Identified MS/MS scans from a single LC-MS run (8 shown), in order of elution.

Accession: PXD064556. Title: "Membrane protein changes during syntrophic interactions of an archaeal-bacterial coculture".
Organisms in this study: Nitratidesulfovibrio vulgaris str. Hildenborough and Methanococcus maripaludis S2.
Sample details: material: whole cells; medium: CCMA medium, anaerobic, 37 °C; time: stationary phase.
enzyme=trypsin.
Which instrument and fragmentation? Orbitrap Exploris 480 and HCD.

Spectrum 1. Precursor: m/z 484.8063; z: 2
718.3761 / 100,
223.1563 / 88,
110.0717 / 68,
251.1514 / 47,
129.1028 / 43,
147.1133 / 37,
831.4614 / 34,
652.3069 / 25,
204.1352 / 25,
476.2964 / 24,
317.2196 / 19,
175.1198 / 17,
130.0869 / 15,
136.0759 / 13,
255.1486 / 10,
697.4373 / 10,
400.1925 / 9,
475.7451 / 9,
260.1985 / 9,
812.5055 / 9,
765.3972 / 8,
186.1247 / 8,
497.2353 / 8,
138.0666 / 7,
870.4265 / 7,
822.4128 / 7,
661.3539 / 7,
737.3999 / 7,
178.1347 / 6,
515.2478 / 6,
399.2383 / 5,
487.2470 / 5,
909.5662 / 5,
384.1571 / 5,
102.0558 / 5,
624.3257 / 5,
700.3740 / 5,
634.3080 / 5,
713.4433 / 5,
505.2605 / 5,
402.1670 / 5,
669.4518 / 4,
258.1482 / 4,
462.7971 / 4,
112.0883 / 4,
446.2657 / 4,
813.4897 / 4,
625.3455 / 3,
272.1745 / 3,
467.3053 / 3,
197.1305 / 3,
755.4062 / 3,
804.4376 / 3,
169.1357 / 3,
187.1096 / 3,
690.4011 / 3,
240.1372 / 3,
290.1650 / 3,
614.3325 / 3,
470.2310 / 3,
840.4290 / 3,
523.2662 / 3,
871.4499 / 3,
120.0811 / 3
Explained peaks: y1 +R 175.1198, y2 +P 272.1745, y7 713.4433, y8 +V 812.5055, b7 697.4373, y2-NH3 255.1486, precursor-NH3 2+ 476.2964, R-NH3 immonium 112.0883
Suggested sequence: RVAVVTAPR - 0.90
Elemental formula: C42H77N15O11
Monoisotopic mass: 967.5927 Da
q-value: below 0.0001

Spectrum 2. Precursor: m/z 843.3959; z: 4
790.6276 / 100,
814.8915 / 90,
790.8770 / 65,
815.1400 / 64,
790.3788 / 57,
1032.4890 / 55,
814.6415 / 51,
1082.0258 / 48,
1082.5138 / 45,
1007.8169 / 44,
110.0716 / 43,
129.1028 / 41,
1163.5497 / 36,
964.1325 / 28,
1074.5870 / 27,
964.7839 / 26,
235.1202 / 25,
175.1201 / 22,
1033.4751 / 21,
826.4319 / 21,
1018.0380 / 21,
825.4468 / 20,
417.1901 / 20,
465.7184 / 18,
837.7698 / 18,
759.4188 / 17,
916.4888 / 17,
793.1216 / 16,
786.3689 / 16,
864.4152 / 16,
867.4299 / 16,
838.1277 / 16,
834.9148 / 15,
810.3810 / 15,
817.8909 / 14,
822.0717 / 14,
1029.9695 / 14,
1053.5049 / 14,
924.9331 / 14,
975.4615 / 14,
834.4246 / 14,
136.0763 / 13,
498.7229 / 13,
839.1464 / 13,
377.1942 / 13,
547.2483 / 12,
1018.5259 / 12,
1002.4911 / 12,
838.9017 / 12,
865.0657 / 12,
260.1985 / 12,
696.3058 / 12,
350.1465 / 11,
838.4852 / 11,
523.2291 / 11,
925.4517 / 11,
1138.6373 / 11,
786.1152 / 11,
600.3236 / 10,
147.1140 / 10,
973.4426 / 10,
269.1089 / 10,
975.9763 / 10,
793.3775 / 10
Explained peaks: y1 +R 175.1201, y13 2+ 817.8909, y14 2+ +V 867.4299, y15 2+ +D 924.9331, y16 2+ +T 975.4615, y17 2+ +N 1032.4890, y18 2+ +V 1082.0258, y19 2+ +Y 1163.5497, y22 3+ +GAH 864.4152, y25 3+ +AID 964.1325, y26 3+ +M 1007.8169, y27 3+ +H 1053.5049, y27 4+ 790.3788, y28 4+ +P 814.6415, b3 +DPH 350.1465, b10 2+ 523.2291, precursor-H2O 4+ 838.9017, precursor-NH3 4+ 839.1464, H immonium 110.0716, Y immonium 136.0763, y27 4+ isotope 790.6276, y27 4+ 2nd isotope 790.8770, y28 4+ isotope 814.8915, y28 4+ 2nd isotope 815.1400
Suggested sequence: DPHMAIDGAHYVNTDVWASMGQEEEQKRR - 0.90
Elemental formula: C142H216N44O48S2
Monoisotopic mass: 3369.5255 Da
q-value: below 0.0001

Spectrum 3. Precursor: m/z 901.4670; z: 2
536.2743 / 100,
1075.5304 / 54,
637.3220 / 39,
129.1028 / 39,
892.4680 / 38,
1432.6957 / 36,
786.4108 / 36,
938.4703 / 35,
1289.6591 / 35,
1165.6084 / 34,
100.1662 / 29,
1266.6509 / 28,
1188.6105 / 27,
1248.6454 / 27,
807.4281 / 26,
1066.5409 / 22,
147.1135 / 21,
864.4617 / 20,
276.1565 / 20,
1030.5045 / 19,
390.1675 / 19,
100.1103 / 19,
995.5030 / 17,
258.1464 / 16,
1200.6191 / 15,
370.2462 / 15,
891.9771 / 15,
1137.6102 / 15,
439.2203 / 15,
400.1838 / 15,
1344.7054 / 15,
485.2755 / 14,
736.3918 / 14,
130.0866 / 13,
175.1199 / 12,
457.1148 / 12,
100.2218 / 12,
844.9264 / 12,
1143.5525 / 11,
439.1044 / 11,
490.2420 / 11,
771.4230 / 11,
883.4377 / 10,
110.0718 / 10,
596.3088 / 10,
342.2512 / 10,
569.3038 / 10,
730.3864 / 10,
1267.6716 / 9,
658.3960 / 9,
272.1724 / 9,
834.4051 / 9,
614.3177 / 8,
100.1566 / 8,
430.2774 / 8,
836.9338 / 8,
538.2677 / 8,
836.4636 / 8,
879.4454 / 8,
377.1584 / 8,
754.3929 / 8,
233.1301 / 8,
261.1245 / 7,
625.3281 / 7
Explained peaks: y1 +K 147.1135, y2 +E 276.1565, y3 +Y 439.2203, y4 +P 536.2743, y5 +T 637.3220, y6 +V 736.3918, y7 +A 807.4281, y8 +M 938.4703, y9 +H 1075.5304, y9 2+ 538.2677, y10 +L 1188.6105, y11 +T 1289.6591, y13 2+ +GL 730.3864, y15 2+ +DN 844.9264, b4 400.1838, b6 +LT 614.3177, b8 +LH 864.4617, b9 +M 995.5030, b10 +A 1066.5409, b11 +V 1165.6084, b12 +T 1266.6509, y1-H2O 129.1028, y1-NH3 130.0866, y2-H2O 258.1464, b6-H2O 596.3088, b12-H2O 1248.6454, a8 836.4636, a11 1137.6102, precursor-H2O 2+ 892.4680, int(PY-CO) 233.1301, int(PY) 261.1245, int(PYE) 390.1675, H immonium 110.0718
Suggested sequence: LDNGLTLHMAVTPYEK - 0.99
Elemental formula: C80H128N20O25S
Monoisotopic mass: 1800.9080 Da
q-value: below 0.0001

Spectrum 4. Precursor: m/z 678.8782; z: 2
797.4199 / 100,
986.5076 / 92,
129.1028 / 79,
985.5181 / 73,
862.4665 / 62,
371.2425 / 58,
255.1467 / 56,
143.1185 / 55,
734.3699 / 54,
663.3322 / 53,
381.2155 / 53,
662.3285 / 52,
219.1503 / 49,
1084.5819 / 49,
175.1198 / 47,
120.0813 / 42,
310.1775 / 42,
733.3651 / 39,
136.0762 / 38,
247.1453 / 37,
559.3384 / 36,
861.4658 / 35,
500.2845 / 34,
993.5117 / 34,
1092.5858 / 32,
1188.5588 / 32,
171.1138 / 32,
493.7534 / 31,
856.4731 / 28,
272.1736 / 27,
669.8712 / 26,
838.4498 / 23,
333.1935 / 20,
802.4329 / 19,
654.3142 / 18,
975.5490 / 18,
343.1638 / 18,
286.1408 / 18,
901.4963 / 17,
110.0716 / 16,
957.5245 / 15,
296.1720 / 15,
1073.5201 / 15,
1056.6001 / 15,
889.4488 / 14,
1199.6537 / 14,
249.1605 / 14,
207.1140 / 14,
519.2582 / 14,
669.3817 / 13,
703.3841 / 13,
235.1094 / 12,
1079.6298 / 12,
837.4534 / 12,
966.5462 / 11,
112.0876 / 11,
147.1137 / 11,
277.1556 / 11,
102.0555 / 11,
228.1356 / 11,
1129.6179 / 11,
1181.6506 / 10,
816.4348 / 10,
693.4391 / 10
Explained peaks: y1 +K 147.1137, y7 802.4329, y8 +V 901.4963, y10 +DL 1129.6179, b2 +IN 228.1356, b3 +D 343.1638, y1-H2O 129.1028, precursor-H2O 2+ 669.8712, E immonium 102.0555
Suggested sequence: INDLVNVAIEEK - 0.90
Elemental formula: C59H101N15O21
Monoisotopic mass: 1355.7296 Da
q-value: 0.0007
Further peaks fit a co-eluting peptide: AVDSPGEAIADWK (2+), giving b2 171.1138, b3 286.1408, y2 333.1935, y4 519.2582, y6 703.3841, y8 889.4488, y11 1188.5588

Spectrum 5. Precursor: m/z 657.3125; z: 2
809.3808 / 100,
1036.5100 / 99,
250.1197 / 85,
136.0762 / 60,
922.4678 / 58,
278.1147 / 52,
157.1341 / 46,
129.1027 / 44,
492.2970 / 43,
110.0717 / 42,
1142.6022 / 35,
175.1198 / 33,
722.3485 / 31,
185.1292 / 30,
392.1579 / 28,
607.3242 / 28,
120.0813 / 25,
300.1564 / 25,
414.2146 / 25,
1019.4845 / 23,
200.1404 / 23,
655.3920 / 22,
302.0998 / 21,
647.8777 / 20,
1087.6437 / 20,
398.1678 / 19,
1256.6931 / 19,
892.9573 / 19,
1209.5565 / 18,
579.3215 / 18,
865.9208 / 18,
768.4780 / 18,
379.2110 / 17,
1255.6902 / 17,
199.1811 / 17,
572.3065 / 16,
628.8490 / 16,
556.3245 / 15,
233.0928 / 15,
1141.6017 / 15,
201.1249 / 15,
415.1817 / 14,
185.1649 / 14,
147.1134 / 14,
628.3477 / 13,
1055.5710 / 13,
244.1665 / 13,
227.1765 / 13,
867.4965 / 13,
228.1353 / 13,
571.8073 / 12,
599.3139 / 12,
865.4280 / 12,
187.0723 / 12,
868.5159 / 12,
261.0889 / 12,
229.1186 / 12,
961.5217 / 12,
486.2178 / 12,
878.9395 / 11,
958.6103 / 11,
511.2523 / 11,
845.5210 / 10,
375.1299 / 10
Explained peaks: y1 +R 175.1198, y3 +GF 379.2110, y4 +I 492.2970, y5 +D 607.3242, y6 +D 722.3485, y7 +S 809.3808, y8 +L 922.4678, y9 +N 1036.5100, b2 +NY 278.1147, b3 +N 392.1579, y9-NH3 1019.4845, b2-NH3 261.0889, b3-NH3 375.1299, a2 250.1197, int(NL-CO) 200.1404, int(LS) 201.1249, int(NL) 228.1353, int(DI) 229.1186, F immonium 120.0813, Y immonium 136.0762
Suggested sequence: NYNLSDDIGFR - 0.99
Elemental formula: C57H84N16O20
Monoisotopic mass: 1312.6048 Da
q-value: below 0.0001

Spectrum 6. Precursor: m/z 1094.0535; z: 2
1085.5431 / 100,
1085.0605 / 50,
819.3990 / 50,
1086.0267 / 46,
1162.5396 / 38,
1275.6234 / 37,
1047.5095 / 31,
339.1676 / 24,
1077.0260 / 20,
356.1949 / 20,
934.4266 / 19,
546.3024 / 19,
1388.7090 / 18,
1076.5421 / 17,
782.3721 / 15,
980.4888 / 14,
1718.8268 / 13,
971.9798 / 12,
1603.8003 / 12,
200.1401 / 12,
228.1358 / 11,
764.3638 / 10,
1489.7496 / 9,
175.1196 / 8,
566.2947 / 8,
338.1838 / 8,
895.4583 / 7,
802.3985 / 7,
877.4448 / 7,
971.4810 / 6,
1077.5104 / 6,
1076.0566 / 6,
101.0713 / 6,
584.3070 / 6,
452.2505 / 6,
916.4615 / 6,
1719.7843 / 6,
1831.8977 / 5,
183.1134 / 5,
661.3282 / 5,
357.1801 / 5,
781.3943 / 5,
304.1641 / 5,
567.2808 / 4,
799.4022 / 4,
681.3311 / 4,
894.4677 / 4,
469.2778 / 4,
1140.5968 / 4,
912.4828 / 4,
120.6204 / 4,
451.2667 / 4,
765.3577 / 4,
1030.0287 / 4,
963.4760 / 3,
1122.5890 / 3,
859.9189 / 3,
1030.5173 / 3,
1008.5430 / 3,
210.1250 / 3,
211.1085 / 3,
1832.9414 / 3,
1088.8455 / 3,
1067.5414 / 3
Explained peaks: y1 +R 175.1196, y2 +E 304.1641, y4 +NK 546.3024, y5 +D 661.3282, y7 +GT 819.3990, y8 +D 934.4266, y9 +L 1047.5095, y10 +D 1162.5396, y11 +L 1275.6234, y12 +L 1388.7090, y13 +T 1489.7496, y14 +N 1603.8003, y14 2+ 802.3985, y15 +D 1718.8268, y15 2+ 859.9189, y16 +L 1831.8977, y16 2+ 916.4615, y17 2+ +Q 980.4888, y18 2+ +V 1030.0287, b2 +QV 228.1358, b3 +Q 356.1949, b4 +L 469.2778, b5 +D 584.3070, b7 +NT 799.4022, b8 +L 912.4828, b10 +LD 1140.5968, y17-H2O 2+ 971.4810, y17-NH3 2+ 971.9798, b2-H2O 210.1250, b2-NH3 211.1085, b3-H2O 338.1838, b3-NH3 339.1676, b4-H2O 451.2667, b4-NH3 452.2505, b5-H2O 566.2947, b5-NH3 567.2808, b7-H2O 781.3943, b7-NH3 782.3721, b8-H2O 894.4677, b8-NH3 895.4583, b9-NH3 1008.5430, b10-H2O 1122.5890, a1 101.0713, a2 200.1401, precursor-NH3 2+ 1085.5431, int(QLD) 357.1801
Suggested sequence: QVQLDNTLLDLDGTDNKER - 0.99
Elemental formula: C90H151N27O36
Monoisotopic mass: 2186.0815 Da
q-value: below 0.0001

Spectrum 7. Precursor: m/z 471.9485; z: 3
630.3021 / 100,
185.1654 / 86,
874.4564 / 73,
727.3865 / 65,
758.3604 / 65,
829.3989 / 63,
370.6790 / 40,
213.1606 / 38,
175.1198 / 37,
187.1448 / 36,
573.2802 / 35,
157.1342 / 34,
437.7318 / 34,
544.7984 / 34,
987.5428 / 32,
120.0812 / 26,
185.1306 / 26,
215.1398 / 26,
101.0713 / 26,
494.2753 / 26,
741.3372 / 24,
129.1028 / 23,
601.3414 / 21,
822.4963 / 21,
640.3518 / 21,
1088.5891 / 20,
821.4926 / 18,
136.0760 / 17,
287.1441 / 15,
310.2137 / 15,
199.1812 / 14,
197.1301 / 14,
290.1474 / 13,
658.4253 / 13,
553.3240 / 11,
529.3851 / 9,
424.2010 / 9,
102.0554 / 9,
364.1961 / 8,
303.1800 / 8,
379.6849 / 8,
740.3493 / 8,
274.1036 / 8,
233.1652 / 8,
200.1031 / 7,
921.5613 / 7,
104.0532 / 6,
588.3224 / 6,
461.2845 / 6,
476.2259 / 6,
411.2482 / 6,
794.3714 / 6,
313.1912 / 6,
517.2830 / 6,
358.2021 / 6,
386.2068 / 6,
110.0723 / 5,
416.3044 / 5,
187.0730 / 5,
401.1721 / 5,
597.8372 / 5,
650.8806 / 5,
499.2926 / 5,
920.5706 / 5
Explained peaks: y1 +R 175.1198, y2 +Q 303.1800, y4 +HI 553.3240, y5 +S 640.3518, y6 +S 727.3865, y6 2+ 364.1961, y7 +F 874.4564, y7 2+ 437.7318, y8 +L 987.5428, y8 2+ 494.2753, y9 +T 1088.5891, y9 2+ 544.7984, y10 2+ +I 601.3414, y11 2+ +V 650.8806, b2 +IV 213.1606, a2 185.1654, int(IT-CO) 187.1448, int(IT-H2O) 197.1301, int(IT) 215.1398, Q immonium 101.0713, H immonium 110.0723, F immonium 120.0812
Suggested sequence: IVITLFSSHIQR - 0.99
Elemental formula: C65H108N18O17
Monoisotopic mass: 1412.8140 Da
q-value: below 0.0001

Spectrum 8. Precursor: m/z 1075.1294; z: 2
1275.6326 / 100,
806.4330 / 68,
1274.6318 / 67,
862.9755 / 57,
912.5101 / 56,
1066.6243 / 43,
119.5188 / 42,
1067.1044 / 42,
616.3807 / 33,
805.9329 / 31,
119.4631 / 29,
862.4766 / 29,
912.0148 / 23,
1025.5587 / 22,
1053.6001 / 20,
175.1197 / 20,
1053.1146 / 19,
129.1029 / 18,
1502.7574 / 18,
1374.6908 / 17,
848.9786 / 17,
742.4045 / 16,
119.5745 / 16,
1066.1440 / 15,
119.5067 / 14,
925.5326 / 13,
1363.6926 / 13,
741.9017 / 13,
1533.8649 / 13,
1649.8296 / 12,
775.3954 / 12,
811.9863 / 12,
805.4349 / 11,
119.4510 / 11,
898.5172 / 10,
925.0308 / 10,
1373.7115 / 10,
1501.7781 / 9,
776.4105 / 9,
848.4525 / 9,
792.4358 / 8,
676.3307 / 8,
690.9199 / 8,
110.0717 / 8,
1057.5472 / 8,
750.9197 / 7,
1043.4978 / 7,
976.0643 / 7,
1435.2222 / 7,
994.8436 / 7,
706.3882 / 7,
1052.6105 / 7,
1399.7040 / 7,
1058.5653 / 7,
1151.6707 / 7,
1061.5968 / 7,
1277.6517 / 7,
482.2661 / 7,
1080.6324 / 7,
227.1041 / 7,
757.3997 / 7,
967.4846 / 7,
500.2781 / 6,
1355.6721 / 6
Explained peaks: y1 +R 175.1197, y5 616.3807, y12 2+ 690.9199, y14 2+ +IE 811.9863, y16 2+ +PE 925.0308, b10 1052.6105, b14 1533.8649, y9-NH3 1080.6324, y10-NH3 1151.6707, precursor-NH3 2+ 1066.6243, y16 2+ isotope 925.5326
Suggested sequence: AKTPEIEIVAPIRDLNLTR - 0.90
Elemental formula: C95H165N27O29
Monoisotopic mass: 2148.2267 Da
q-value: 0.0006